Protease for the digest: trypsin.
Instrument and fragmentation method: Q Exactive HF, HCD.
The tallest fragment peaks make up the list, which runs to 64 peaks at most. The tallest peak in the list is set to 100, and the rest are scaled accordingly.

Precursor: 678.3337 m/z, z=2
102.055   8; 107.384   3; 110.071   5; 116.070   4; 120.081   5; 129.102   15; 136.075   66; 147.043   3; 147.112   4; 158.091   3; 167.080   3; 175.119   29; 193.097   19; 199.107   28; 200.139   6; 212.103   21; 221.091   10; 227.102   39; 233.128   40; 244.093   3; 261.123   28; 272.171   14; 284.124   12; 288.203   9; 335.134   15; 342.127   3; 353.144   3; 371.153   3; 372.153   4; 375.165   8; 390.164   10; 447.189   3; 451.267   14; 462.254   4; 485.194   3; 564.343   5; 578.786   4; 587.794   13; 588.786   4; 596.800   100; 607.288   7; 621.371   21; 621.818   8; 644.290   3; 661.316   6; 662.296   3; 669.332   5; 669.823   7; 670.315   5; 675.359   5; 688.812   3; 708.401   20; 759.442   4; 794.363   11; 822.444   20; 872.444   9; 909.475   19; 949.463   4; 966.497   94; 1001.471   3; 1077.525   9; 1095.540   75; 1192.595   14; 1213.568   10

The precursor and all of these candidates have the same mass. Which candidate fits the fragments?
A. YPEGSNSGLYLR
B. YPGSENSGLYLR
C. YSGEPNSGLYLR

YPEGSNSGLYLR, candidate A.

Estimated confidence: 0.99
Peak annotations:
  102.055 immonium E
  136.075 immonium Y
  158.091 y1-NH3
  175.119 y1
  199.107 internal PE-CO
  227.102 internal PE
  233.128 a2
  261.123 b2
  284.124 internal PEG
  288.203 y2
  371.153 internal PEGS
  372.153 b3-H2O
  390.164 b3
  447.189 b4
  451.267 y3
  564.343 y4
  587.794 y11-H2O^2+
  596.800 y11^2+
  621.371 y5
  669.332 prec-H2O^2+
  669.823 prec-NH3^2+
  708.401 y6
  822.444 y7
  909.475 y8
  949.463 y9-NH3
  966.497 y9
  1077.525 y10-H2O
  1095.540 y10
  1192.595 y11